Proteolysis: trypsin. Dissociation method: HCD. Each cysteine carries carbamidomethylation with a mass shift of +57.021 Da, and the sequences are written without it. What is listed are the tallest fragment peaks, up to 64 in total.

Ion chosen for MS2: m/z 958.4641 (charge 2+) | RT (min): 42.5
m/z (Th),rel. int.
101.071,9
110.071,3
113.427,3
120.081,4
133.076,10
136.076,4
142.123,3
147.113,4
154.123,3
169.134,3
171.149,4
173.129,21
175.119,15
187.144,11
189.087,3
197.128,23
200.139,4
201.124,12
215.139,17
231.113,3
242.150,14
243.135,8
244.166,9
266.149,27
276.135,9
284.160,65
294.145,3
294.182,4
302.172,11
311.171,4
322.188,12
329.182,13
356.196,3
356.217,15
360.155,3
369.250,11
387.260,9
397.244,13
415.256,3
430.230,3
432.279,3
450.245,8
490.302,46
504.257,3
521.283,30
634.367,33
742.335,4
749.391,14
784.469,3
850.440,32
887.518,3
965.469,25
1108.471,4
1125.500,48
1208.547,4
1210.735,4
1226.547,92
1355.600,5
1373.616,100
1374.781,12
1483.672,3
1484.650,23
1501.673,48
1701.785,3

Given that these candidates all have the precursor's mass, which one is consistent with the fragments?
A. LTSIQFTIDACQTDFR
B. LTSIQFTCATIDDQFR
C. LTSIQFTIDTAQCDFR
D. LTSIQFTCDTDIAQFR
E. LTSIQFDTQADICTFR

Candidate D: LTSIQFTCDTDIAQFR. b and y ions matched: 10 for A, 12 for B, 10 for C, 16 for D and 9 for E.

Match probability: 99%
Fragment matches:
m/z 175.119: y1
m/z 322.188: y2
m/z 450.245: y3
m/z 521.283: y4
m/z 634.367: y5
m/z 749.391: y6
m/z 850.440: y7
m/z 965.469: y8
m/z 1125.500: y9
m/z 1226.547: y10
m/z 1373.616: y11
m/z 1501.673: y12
m/z 1701.785: y14
m/z 215.139: b2
m/z 302.172: b3
m/z 415.256: b4
m/z 504.257: y4-NH3
m/z 1108.471: y9-NH3
m/z 1208.547: y10-H2O
m/z 1355.600: y11-H2O
m/z 1483.672: y12-H2O
m/z 1484.650: y12-NH3
m/z 742.335: y12-H2O 2+
m/z 197.128: b2-H2O
m/z 284.160: b3-H2O
m/z 397.244: b4-H2O
m/z 187.144: a2
m/z 387.260: a4
m/z 173.129: internal-SI-CO
m/z 189.087: internal-TS
m/z 201.124: internal-SI
m/z 242.150: internal-IQ
m/z 276.135: internal-QF
m/z 311.171: internal-SIQ-H2O
m/z 329.182: internal-SIQ
m/z 430.230: internal-TSIQ
m/z 101.071: immonium Q
m/z 120.081: immonium F